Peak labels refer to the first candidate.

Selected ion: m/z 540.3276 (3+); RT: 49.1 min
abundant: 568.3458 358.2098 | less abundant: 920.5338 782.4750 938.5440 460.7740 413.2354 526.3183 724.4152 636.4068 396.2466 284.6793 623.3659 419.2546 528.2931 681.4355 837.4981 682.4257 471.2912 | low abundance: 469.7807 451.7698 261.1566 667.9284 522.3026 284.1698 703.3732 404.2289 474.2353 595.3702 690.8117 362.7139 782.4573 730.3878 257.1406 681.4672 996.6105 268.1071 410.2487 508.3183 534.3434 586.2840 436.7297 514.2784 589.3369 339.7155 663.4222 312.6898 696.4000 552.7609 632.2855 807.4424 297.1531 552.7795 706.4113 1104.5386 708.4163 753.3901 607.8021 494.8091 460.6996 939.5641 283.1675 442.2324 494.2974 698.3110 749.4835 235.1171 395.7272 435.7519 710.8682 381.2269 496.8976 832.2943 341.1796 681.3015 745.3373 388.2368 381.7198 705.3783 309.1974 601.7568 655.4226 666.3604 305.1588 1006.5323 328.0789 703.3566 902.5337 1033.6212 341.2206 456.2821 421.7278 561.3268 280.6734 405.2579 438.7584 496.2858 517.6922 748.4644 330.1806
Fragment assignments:
- 261.1566: y2
- 358.2098: y3
- 471.2912: y4
- 568.3458: y5
- 284.6793: y5^2
- 681.4355: y6
- 341.2206: y6^2
- 782.4750: y7
- 996.6105: y9
- 667.9284: y12^2
- 413.2354: b3
- 623.3659: b5
- 724.4152: b6
- 362.7139: b6^2
- 837.4981: b7
- 419.2546: b7^2
- 938.5440: b8
- 469.7807: b8^2
- 526.3183: b9^2
- 341.1796: y3-NH3
- 595.3702: y11-NH3^2
- 706.4113: b6-H2O
- 410.2487: b7-H2O^2
- 920.5338: b8-H2O
- 460.7740: b8-H2O^2
- 1033.6212: b9-H2O
- 257.1406: a2
Proposed sequence: FHKPITITIPLPNK 99%
Calculated mass: 1617.9606 Da | Precursor error: +0.2 ppm | Intensity explained: 54% | Backbone bonds with an ion: 10 of 13 | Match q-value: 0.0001 | Order taken from the database: F1-H2, P4-I5, N13-K14

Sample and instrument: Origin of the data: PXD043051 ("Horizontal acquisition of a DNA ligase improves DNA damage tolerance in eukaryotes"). Derived from Adineta vaga. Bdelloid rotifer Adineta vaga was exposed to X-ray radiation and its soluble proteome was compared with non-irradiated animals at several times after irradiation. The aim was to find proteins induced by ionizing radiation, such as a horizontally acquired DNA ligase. Conditions of this sample: material: whole animal soluble protein extract. Peptides were produced with trypsin as the protease. Data acquired on timsTOF Pro.